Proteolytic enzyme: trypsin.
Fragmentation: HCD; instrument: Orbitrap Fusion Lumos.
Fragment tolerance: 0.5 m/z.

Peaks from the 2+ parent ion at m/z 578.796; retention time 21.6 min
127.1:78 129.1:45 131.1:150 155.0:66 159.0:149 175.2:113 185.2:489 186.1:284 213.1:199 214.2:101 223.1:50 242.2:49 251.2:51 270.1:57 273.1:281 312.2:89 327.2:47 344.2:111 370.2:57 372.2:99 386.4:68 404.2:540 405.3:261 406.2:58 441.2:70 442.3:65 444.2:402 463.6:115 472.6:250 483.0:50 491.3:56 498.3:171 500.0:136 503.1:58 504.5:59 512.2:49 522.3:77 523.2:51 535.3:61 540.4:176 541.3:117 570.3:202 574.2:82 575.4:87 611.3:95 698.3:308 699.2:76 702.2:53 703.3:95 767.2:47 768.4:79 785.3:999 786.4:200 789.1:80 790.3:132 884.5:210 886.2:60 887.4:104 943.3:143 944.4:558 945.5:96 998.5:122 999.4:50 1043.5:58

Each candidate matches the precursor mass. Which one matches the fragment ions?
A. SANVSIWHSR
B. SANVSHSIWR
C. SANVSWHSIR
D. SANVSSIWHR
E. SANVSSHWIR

SANVSSIWHR, labeled D. Matched b and y ions: 12 for A, 12 for B, 13 for C, 15 for D and 13 for E.

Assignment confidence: 0.99
Annotated peaks: 785.3 y6, 698.3 y5, 273.1 b3, 884.5 y7, 786.4 y6 iso1, 498.3 y3, 131.1 a2, 500.0 y8^2+, 998.5 y8, 175.2 y1, 344.2 a4, 372.2 b4, 611.3 y4, 312.2 y2, 768.4 y6-NH3, 699.2 y5 iso1, 441.2 b5-H2O, 535.3 y9^2+, 999.4 y8 iso1